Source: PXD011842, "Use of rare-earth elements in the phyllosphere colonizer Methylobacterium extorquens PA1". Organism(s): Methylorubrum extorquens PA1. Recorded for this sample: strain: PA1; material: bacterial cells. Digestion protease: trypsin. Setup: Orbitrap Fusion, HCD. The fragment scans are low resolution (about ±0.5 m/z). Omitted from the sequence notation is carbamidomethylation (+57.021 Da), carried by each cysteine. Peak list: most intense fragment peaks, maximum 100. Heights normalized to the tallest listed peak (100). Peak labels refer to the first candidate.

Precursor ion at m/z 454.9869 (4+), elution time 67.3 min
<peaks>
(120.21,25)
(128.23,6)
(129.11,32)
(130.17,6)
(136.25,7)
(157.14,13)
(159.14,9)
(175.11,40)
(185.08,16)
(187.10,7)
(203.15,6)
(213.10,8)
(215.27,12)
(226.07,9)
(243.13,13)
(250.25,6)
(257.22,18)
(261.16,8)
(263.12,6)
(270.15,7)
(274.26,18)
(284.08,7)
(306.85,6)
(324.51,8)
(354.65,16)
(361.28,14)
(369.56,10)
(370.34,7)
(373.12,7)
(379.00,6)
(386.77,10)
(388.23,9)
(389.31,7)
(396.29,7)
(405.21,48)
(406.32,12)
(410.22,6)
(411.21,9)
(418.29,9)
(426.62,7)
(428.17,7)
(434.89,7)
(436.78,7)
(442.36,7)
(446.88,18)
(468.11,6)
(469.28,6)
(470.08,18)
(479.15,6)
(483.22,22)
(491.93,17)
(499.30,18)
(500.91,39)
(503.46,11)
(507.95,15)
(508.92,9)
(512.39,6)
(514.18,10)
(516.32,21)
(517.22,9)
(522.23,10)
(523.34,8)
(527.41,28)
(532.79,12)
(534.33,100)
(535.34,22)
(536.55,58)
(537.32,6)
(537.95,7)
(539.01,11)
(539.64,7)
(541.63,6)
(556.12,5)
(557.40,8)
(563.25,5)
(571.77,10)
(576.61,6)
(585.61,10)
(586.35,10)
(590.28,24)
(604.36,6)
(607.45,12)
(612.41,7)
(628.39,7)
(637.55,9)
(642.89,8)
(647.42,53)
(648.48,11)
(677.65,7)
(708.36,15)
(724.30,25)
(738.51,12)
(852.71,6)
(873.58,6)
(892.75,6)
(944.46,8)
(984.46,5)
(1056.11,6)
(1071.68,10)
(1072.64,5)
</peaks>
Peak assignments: 175.11 [y1], 274.26 [y2], 405.21 [y3], 203.15 [y3(2+)], 534.33 [y4], 647.42 [y5], 738.51 [b7], 500.91 [b9(2+)], 1071.68 [b10], 536.55 [b10(2+)], 157.14 [y1-18], 257.22 [y2-17], 388.23 [y3-17], 516.32 [y4-18], 637.55 [y11-18(2+)], 491.93 [b9-18(2+)], 527.41 [b10-18(2+)], 120.21 [immonium F], 406.32 [y3 M+1], 517.22 [y4-18 M+1], 535.34 [y4 M+1], 648.48 [y5 M+1], 1072.64 [b10 M+1]
Putative peptide: KPKDGPDFDAVLEMVR
Certainty: 99%
PTMs: none | Chemical formula: C80H129N21O25S | Theoretical neutral mass: 1815.9189 Da | Precursor mass error: -0.2 ppm | Explained intensity: 44% | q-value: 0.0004 | From protein: Biotin synthase (bioB, A9W8M8) | Position in protein: 117-132 | Taxon: Methylorubrum extorquens | Neutral mass: 1815.918 Da | Order not shown by the fragments: K1-D7, F8-D9